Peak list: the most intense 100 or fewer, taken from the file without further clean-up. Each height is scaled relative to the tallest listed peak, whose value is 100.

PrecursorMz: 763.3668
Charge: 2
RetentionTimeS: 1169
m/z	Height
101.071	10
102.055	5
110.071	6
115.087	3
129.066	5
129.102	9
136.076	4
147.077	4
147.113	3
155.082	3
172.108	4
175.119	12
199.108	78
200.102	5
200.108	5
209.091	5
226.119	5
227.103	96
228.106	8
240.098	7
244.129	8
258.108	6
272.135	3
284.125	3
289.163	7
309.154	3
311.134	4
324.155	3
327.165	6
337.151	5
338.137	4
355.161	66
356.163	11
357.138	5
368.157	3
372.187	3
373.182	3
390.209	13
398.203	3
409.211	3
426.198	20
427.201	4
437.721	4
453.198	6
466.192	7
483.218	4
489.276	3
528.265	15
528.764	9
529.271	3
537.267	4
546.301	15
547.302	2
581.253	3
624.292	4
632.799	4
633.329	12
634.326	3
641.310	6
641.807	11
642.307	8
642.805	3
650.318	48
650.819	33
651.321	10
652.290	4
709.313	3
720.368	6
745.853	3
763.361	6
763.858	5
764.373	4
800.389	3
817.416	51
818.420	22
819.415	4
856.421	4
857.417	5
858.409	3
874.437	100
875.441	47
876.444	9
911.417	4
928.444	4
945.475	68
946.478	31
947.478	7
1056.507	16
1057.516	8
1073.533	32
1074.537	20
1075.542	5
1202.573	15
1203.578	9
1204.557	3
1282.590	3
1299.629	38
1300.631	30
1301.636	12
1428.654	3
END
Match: PEPEQAGPSSGVTNR
Chance of being right: 0.99
PTMs: none
Chemical formula: C62H100N20O25
Monoisotopic mass: 1524.7168 Da
Mass error: +1.4 ppm
Source protein: Ubiquitin carboxyl-terminal hydrolase 11 (USP11, P51784)
Organism: Homo sapiens
Precursor neutral mass: 1524.719 Da
Residues whose order the peaks leave open: none
Marked peaks: 101.071 = imm(Q), 102.055 = imm(E), 129.066 = AG internal, 155.082 = GP internal, 172.108 = QA-CO internal, 175.119 = y1, 199.108 = a2, 200.102 = QA internal, 209.091 = b2-H2O, 226.119 = AGP internal, 227.103 = b2, 228.106 = b2 isotope, 240.098 = EQ-H2O internal, 244.129 = SGV internal, 258.108 = EQ internal, 272.135 = y2-NH3, 289.163 = y2, 324.155 = b3, 337.151 = PEQ-H2O internal, 355.161 = PEQ internal, 356.163 = PEQ internal isotope, 372.187 = GVTN internal, 373.182 = y3-NH3, 390.209 = y3, 409.211 = y8 2+, 426.198 = PEQA internal, 427.201 = PEQA internal isotope, 437.721 = y9 2+, 453.198 = b4, 483.218 = PEQAG internal, 489.276 = y4, 528.265 = y11-H2O 2+, 528.764 = y11-H2O 2+ isotope, 529.271 = y11-H2O 2+ 2nd isotope, 537.267 = y11 2+, 546.301 = y5, 547.302 = y5 isotope, 581.253 = b5, 633.329 = y6, 641.310 = y13-H2O 2+, 641.807 = y13-NH3 2+, 642.307 = y13-NH3 2+ isotope, 642.805 = y13-NH3 2+ 2nd isotope, 650.318 = y13 2+, 650.819 = y13 2+ isotope, 651.321 = y13 2+ 2nd isotope, 652.290 = b6, 709.313 = b7, 720.368 = y7, 763.361 = prec 2+, 763.858 = prec 2+ isotope, 800.389 = y8-NH3, 817.416 = y8, 818.420 = y8 isotope, 856.421 = y9-H2O, 857.417 = y9-NH3, 874.437 = y9, 875.441 = y9 isotope, 876.444 = y9 2nd isotope, 928.444 = y10-NH3, 945.475 = y10, 946.478 = y10 isotope, 947.478 = y10 2nd isotope, 1056.507 = y11-NH3, 1057.516 = y11-NH3 isotope, 1073.533 = y11, 1074.537 = y11 isotope, 1075.542 = y11 2nd isotope, 1202.573 = y12, 1203.578 = y12 isotope, 1282.590 = y13-NH3, 1299.629 = y13, 1300.631 = y13 isotope, 1301.636 = y13 2nd isotope, 1428.654 = y14

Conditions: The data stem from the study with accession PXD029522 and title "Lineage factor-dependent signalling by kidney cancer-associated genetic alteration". Taxonomy: Homo sapiens. Sample conditions: material: cells; health: clear cell renal cell carcinoma; treatment: anti-HIF2A pull-down. Peptides were generated by digestion with trypsin. MS instrument: Q Exactive | fragmentation: HCD.